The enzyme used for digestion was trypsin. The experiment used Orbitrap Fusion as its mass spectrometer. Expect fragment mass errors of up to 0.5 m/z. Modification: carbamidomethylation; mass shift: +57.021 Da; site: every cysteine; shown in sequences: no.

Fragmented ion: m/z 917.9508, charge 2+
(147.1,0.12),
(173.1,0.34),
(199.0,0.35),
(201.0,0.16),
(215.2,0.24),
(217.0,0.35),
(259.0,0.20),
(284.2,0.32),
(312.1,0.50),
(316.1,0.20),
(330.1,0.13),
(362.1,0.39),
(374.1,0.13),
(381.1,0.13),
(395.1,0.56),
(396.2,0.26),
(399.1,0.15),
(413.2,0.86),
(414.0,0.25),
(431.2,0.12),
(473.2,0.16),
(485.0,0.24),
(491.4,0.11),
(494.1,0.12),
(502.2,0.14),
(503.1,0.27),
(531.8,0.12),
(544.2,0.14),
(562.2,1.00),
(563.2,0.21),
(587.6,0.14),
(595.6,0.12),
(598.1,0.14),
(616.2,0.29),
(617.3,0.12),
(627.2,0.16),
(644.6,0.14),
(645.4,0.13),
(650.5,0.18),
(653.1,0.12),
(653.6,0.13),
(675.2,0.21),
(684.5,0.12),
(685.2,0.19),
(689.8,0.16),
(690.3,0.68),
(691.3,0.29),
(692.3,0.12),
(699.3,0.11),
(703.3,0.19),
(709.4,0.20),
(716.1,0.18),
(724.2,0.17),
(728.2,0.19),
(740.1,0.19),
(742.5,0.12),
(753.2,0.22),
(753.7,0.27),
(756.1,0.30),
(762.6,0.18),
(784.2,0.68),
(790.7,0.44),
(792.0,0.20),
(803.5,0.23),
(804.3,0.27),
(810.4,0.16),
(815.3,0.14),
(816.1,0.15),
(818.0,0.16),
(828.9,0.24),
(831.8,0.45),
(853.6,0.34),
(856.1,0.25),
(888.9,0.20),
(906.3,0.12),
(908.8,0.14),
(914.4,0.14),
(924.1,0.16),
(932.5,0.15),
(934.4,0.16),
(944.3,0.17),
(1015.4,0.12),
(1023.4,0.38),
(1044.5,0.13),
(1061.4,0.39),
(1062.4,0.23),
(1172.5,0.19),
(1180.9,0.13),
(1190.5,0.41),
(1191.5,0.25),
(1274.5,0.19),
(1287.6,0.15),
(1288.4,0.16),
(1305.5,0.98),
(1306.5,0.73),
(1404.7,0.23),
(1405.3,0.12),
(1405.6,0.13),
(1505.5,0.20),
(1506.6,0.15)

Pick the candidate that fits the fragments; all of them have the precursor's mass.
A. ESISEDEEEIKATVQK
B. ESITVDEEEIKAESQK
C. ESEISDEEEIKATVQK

Choice B (ESITVDEEEIKAESQK). b and y ions with a match: 11 for A, 21 for B and 7 for C.

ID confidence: secure
Assignments:
y1: 147.1
y3: 362.1
y5: 562.2
y6: 690.3
y7: 803.5
y8: 932.5
y9: 1061.4
y10: 1190.5
y11: 1305.5
y12: 1404.7
y13: 1505.5
y15^2: 853.6
b2: 217.0
b3: 330.1
b4: 431.2
b6: 645.4
y5-H2O: 544.2
y8-H2O: 914.4
y9-NH3: 1044.5
y10-H2O: 1172.5
y11-H2O: 1287.6
b2-H2O: 199.0
b3-H2O: 312.1
b4-H2O: 413.2
b6-H2O: 627.2
a5: 502.2
p-H2O^2: 908.8
b4-H2O+i: 414.0
y5+i: 563.2
y6+i: 691.3
y9+i: 1062.4
y10+i: 1191.5
y11+i: 1306.5
y13+i: 1506.6